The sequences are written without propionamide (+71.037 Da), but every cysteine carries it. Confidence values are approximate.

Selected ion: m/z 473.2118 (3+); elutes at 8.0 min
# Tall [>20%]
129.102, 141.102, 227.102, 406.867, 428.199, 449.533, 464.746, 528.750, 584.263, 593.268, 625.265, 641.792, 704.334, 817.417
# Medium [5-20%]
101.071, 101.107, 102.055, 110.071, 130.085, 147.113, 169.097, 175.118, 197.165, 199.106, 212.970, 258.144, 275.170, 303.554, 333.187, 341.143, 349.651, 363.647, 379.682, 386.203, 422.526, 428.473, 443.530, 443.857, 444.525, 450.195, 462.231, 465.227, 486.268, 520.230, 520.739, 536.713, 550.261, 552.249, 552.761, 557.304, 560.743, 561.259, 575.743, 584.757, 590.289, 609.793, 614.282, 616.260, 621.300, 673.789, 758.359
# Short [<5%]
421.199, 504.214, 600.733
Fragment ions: 147.11 = y1 | 275.17 = y2 | 550.26 = y4 | 621.30 = y5 | 758.36 = y6 | 379.68 = y6^2 | 560.74 = y9^2 | 625.27 = y10^2 | 673.79 = y11^2 | 449.53 = y11^3 | 169.10 = b2 | 129.10 = y1-H2O | 130.09 = y1-NH3 | 258.14 = y2-NH3 | 386.20 = y3-NH3 | 486.27 = y4-CH4SO | 557.30 = y5-CH4SO | 528.75 = y9-CH4SO^2 | 593.27 = y10-CH4SO^2 | 616.26 = y10-H2O^2 | 641.79 = y11-CH4SO^2 | 141.10 = a2 | 341.14 = int. PEN | 101.07 = immonium Q | 101.11 = immonium K | 102.06 = immonium E | 110.07 = immonium H
Proposed peptide: APENTM[Oxidation]HAM[Oxidation]QQK, probability 99%
Molecular formula: C56H92N18O21S2
Precursor error: +0.7 ppm
Explained intensity: 48%
Bonds covered: 8 of 11
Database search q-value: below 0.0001
Protein match: Alpha-actinin-1 (ACTN1, Q3B7N2)
Position in protein: 301-312
Neutral mass: 1416.614 Da
Order taken from the database: N4-M6, M9-Q10

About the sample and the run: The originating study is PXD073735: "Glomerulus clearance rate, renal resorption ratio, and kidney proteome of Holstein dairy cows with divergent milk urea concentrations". The origin of the sample is Bos taurus. Sample details: strain: German Holstein; material: kidney cortex and medulla; medium: total mixed ration, 15% crude protein. Digested with trypsin. The measurements were made on Q Exactive HF.